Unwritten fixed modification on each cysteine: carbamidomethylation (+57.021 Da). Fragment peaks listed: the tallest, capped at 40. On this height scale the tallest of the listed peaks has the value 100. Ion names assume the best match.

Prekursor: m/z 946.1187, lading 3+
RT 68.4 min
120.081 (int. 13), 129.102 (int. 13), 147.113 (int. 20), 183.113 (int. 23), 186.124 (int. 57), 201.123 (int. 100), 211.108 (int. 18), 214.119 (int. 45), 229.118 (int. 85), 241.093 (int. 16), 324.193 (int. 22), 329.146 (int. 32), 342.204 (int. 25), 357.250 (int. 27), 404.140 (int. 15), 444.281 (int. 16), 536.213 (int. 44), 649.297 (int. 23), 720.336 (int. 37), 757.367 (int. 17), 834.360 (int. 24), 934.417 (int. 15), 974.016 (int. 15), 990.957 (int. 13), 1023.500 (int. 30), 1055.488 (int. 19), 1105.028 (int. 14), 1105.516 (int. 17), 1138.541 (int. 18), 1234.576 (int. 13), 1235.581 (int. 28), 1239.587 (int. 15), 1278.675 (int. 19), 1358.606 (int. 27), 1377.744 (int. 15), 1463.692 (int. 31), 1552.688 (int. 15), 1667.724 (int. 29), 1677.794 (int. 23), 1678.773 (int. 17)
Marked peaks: 120.081 [F immonium] | 129.102 [y1-H2O] | 147.113 [y1] | 201.123 [a2] | 211.108 [b2-H2O] | 229.118 [b2] | 324.193 [b3-H2O] | 342.204 [b3] | 536.213 [y5] | 649.297 [y6] | 720.336 [y7] | 834.360 [y16 2+] | 934.417 [y18 2+] | 990.957 [y19 2+] | 1023.500 [y10] | 1055.488 [y20 2+] | 1105.028 [y21 2+] | 1239.587 [y24-NH3 2+] | 1358.606 [y13] | 1552.688 [y15] | 1667.724 [y16]
Potential peptides:
1. EVIANTVELTVN(deam)GHGYDGFVALGGCDK | very high, 98%
PTMs: deamidation on N12 | Calculated mass: 2835.3385 Da | Precursor mass error: -1.5 ppm

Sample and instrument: Experimental condition: organism: Metallosphaera javensis; material: whole cells; treatment: none (host monoculture). The sample was digested using trypsin. Tandem mass spectra were obtained on Orbitrap Exploris 480 by means of HCD fragmentation.